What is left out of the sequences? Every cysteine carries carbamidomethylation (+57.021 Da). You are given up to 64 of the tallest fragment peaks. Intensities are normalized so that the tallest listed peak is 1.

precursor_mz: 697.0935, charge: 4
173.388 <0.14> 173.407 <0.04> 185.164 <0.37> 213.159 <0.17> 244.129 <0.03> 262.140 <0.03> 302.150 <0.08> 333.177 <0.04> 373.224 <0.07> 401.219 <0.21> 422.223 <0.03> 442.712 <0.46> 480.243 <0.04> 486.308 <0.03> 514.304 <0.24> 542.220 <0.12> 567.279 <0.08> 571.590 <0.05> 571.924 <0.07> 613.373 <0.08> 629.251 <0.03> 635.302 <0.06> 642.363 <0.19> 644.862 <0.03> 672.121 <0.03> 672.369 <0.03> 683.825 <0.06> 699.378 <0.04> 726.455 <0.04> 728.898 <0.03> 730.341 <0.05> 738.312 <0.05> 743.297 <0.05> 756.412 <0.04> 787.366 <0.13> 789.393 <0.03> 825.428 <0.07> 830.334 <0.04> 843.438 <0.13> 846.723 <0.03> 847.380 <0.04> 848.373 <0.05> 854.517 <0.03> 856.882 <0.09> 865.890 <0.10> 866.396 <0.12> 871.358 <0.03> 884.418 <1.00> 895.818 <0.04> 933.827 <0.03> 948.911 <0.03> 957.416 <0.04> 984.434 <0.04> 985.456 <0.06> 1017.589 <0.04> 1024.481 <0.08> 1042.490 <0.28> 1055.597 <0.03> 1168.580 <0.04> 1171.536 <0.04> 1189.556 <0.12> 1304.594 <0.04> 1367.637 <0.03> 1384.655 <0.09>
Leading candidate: VIPGFVIQGGSPTNNDFGTPGYSFADK - 0.99
Chemical formula: C127H185N31O40
Calculated mass: 2784.3395 Da
Explained intensity: 73%
Bond coverage: 17 of 26
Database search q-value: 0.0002
Measured neutral mass: 2784.345 Da
Residues whose order the peaks leave open: V1-I2, P3-F5, G9-S11, P12-N15, D26-K27
Interpreted peaks: 185.16 [a2], 213.16 [b2], 244.13 [y2-H2O], 262.14 [y2], 302.15 [int(PGF)], 333.18 [y3], 401.22 [int(PGFV)], 442.71 [y8^2], 480.24 [y4], 486.31 [a5], 514.30 [b5], 542.22 [int(PTNND)], 567.28 [y5], 613.37 [b6], 642.36 [int(PGFVIQ)], 726.46 [b7], 730.34 [y6], 787.37 [y7], 854.52 [b8], 856.88 [y16-H2O^2], 865.89 [y16^2], 866.40 [y8-H2O], 884.42 [y8], 957.42 [y19-H2O^2], 985.46 [y9], 1024.48 [y10-H2O], 1042.49 [y10], 1055.60 [b11], 1171.54 [y11-H2O], 1189.56 [y11], 1304.59 [y12]

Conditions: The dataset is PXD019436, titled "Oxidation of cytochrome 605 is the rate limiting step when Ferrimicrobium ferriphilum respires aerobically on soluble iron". The sample under study is from Ferrimicrobium acidiphilum DSM 19497. Sample details: run type: fraction series; strain: DSM 19497; material: cells; fraction: basic reverse phase fraction 03. The proteins had been digested by trypsin. Run on Orbitrap Fusion, fragmented with HCD.